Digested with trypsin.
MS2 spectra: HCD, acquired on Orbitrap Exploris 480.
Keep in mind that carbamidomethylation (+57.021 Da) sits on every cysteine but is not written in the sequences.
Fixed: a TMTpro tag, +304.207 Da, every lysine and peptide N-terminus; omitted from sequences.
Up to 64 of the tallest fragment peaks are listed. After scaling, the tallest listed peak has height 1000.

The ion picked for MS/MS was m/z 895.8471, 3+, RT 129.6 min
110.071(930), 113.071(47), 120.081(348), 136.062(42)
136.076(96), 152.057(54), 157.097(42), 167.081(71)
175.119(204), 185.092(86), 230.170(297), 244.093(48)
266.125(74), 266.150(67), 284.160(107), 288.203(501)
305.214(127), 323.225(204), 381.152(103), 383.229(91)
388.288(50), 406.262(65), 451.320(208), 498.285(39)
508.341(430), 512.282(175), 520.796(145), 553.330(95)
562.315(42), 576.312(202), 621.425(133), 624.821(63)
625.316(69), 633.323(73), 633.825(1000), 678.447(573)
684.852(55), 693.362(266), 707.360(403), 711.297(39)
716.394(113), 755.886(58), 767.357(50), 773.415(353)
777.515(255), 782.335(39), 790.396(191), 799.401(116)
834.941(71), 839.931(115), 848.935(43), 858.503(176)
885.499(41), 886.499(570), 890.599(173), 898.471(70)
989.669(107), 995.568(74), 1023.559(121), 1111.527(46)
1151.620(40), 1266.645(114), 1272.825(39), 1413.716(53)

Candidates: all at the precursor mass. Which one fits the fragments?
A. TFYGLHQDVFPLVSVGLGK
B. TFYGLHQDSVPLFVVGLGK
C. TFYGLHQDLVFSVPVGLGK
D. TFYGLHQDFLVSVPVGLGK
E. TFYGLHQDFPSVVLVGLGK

Option E.

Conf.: near certain, 99%
Interpreted peaks: 633.825 = b8^2, 110.071 = imm H, 678.447 = y4, 886.499 = b5, 508.341 = y2, 707.360 = b9^2, 773.415 = b4, 120.081 = imm F, 777.515 = y5, 451.320 = y1, 576.312 = b7^2, 790.396 = b11-H2O^2, 858.503 = a5, 512.282 = b6^2, 890.599 = y6, 621.425 = y3, 305.214 = tag ion, 1023.559 = b6, 799.401 = b11^2, 839.931 = b12-H2O^2, 1266.645 = b8, 716.394 = b3, 284.160 = int. PSV, 989.669 = y7, 381.152 = int. HQD, 136.076 = imm Y, 553.330 = b2, 383.229 = int. PSVV, 185.092 = int. PS, 266.125 = int. HQ, 995.568 = a6, 167.081 = int. PS-H2O, 898.471 = b13^2, 625.316 = b8-NH3^2, 266.150 = int. PSV-H2O, 406.262 = b1, 624.821 = b8-H2O^2, 755.886 = b10^2, 1413.716 = b9, 244.093 = int. QD, 848.935 = b12^2, 157.097 = int. VG, 1151.620 = b7, 1272.825 = y10